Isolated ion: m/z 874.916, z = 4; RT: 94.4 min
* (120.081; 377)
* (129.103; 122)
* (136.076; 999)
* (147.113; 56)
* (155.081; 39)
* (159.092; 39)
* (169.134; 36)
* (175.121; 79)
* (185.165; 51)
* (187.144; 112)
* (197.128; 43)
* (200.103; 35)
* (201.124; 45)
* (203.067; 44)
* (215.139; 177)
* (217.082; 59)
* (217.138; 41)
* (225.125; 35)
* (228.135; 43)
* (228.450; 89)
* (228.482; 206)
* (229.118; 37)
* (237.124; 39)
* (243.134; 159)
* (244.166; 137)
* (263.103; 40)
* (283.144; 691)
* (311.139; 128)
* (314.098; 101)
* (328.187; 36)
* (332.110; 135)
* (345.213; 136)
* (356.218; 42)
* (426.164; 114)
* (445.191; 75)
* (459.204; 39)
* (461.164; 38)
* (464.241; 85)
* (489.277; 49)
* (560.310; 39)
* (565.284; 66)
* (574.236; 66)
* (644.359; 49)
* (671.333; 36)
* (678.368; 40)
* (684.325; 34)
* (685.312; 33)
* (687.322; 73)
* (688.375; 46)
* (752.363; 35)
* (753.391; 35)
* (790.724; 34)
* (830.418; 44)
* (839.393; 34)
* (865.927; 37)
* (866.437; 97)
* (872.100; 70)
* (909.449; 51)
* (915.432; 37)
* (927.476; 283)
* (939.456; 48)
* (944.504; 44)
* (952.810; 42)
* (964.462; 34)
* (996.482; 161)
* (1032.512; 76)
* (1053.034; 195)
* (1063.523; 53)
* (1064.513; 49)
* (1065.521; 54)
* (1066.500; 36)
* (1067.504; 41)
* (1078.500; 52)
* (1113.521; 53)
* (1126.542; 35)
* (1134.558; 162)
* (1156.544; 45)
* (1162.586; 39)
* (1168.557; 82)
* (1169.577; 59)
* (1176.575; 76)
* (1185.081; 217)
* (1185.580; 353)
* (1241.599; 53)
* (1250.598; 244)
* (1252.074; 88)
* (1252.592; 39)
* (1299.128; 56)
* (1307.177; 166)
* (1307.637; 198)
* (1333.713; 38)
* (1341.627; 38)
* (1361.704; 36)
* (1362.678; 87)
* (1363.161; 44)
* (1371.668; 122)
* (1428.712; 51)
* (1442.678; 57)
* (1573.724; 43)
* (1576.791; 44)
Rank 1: YFDSELELMTYINENWDRLHPGELADTPK (99%)
PTMs: none; Formula: C157H230N38O51S; Intensity explained: 65%; Bond coverage: 16 of 28; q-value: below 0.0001; Protein match: Metal-response element-binding transcription factor 2 (MTF2, Q9Y483); Position in protein: 285-313; Species: Homo sapiens; Precursor neutral mass: 3495.635 Da
Assigned peaks: y1 147.113; y2 244.166; y3 345.213; y6 644.359; y8 830.418; y9 927.476; y9(2+) 464.241; y12 1333.713; y16(2+) 939.456; y17(2+) 996.482; y18(2+) 1053.034; y19(2+) 1134.558; y20(2+) 1185.081; y21(2+) 1250.598; y23(2+) 1371.668; b2 311.139; b3 426.164; y1-18 129.103; y3-17 328.187; y15-18(2+) 865.927; y15-17(2+) 866.437; y20-17(2+) 1176.575; y21-18(2+) 1241.599; y23-18(2+) 1362.678; y23-17(2+) 1363.161; a2 283.144; internal-PG 155.081; internal-DS 203.067; internal-EL-28 215.139; internal-SE 217.082; internal-EL-18 225.125; internal-IN 228.135; internal-EL 243.134; internal-FD 263.103; internal-DSE-18 314.098; internal-DSE 332.110; internal-LEL 356.218; internal-DSEL 445.191; immonium F 120.081; immonium Y 136.076; immonium W 159.092; y20(2+) isotope 1185.580

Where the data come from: Sampled organism(s): Homo sapiens. Conditions of this sample: strain: HEK-293T; material: nuclear extract; extract: mNeonGreen-Trap immunoprecipitation. Protease: trypsin. Fragmentation was carried out by HCD, with Orbitrap Exploris 480 as the instrument.